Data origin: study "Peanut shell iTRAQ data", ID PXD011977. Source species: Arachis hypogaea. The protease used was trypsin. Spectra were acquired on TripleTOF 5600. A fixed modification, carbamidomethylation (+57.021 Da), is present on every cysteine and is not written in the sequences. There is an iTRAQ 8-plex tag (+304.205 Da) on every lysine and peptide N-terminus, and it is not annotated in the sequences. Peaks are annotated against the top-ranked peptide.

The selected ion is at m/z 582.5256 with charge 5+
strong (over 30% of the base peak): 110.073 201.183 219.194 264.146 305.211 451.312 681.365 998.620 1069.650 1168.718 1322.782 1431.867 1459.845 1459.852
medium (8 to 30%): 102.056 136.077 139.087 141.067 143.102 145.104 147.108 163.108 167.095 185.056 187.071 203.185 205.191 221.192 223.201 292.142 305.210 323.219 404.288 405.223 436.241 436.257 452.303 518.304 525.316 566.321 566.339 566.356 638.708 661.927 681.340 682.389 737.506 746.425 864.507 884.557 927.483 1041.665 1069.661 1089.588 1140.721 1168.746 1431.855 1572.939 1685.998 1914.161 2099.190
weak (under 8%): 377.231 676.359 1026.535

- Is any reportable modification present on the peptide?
  Modifications to report: none.

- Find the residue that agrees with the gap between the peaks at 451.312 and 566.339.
  A difference of 115.027 is observed; it matches aspartate (D), residue mass 115.027.

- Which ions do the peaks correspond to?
  imm(H) = 110.073, tag ion = 305.210, internal PGHI = 405.223, y1+ = 451.312, internal PGHIL = 518.304, y2+ = 566.339, b12+++ = 638.708, y3+ = 681.365, b1+ = 737.506, b2+ = 884.557, b3+ = 998.620, b4+ = 1069.661, a5+ = 1140.721, b5+ = 1168.718, b7+ = 1322.782, a8+ = 1431.855, b8+ = 1459.852, b9+ = 1572.939, b10+ = 1685.998, b12+ = 1914.161, b14+ = 2099.190

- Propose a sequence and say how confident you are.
  KFNAVPGHILIDQGEDDK [high, 99%]